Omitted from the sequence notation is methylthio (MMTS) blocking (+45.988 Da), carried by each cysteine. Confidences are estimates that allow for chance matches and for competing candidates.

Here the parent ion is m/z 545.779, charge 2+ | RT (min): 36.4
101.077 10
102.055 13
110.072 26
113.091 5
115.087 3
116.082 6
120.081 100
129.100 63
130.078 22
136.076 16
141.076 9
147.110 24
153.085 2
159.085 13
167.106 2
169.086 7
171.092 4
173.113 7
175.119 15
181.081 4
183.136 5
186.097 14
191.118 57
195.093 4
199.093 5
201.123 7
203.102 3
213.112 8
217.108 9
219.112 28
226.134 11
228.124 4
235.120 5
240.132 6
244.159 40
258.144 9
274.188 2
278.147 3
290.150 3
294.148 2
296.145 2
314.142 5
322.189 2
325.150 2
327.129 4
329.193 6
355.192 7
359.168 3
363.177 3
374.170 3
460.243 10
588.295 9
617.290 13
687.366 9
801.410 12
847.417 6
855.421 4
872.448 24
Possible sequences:
  AFANVQSEPK, confident
Modified residues: none | Molecular formula: C48H75N13O16 | Calculated monoisotopic mass: 1089.5455 Da | Share of listed intensity explained: 38% | Cleavages seen: 5 of 9 | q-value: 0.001 | Protein: Glutamate-1-semialdehyde 2,1-aminomutase (hemL, A8FLR2) | Residues: 24-33 | Species: Campylobacter jejuni | Measured neutral mass: 1089.543 Da | Order not fixed by the main ion series: A1-F2, S7-K10
Fragment annotation: 102.055 is E immonium, 120.081 is F immonium, 191.118 is a2, 219.112 is b2, 290.150 is b3, 460.243 is y4, 588.295 is y5, 687.366 is y6, 801.410 is y7, 855.421 is y8-NH3, 872.448 is y8

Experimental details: Origin (species): Campylobacter jejuni subsp. jejuni 81116. The study characterises the oxidative Dsb disulfide-bond system of Campylobacter jejuni, combining structural and biochemical work on two monomeric DsbA proteins. Comparative proteomics of periplasmic extracts compared wild-type cells with a double mutant lacking DsbA1 and C8J_1298, with three biological replicates each, to identify Dsb substrates. Sample conditions: strain: 81116; genome: CP000814; material: cells; extract: periplasmic proteins (osmotic shock, TCA precipitation); medium: BHI with 5% fetal bovine serum; time: 16-18 h; setting: microaerobic, 37 °C. Cleavage enzyme: trypsin. Data acquired on Q Exactive.